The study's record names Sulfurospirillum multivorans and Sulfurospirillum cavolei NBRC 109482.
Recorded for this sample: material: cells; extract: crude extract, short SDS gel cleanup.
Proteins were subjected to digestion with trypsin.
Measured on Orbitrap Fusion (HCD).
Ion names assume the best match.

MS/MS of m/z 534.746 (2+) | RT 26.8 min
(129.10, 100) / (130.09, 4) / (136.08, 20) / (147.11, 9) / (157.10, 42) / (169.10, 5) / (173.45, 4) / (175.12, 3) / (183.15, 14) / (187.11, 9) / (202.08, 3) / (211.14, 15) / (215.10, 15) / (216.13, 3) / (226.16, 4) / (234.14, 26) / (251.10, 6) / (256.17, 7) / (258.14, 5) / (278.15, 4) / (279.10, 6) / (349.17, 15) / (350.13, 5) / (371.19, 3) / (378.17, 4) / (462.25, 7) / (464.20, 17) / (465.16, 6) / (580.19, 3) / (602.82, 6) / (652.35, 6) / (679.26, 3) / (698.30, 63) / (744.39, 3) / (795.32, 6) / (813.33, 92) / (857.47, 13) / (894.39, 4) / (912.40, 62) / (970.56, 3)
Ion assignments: 129.10 is a2 | 130.09 is y1-NH3 | 136.08 is imm Y | 147.11 is y1 | 157.10 is b2 | 187.11 is VD-CO internal | 215.10 is VD internal | 216.13 is y2-H2O | 234.14 is y2 | 251.10 is DY-CO internal | 256.17 is b3 | 279.10 is DY internal | 349.17 is y3 | 350.13 is DYA internal | 371.19 is b4 | 378.17 is VDY internal | 464.20 is y4 | 465.16 is DYAD internal | 698.30 is y6 | 795.32 is y7-H2O | 813.33 is y7 | 894.39 is y8-H2O | 912.40 is y8
Assignment: GVVDYADDSK (99%)
Formula: C45H69N11O19; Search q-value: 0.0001; Taxon: Sulfurospirillum multivorans; Neutral mass: 1067.477 Da; Residues whose order the peaks leave open: G1-V2, Y5-A6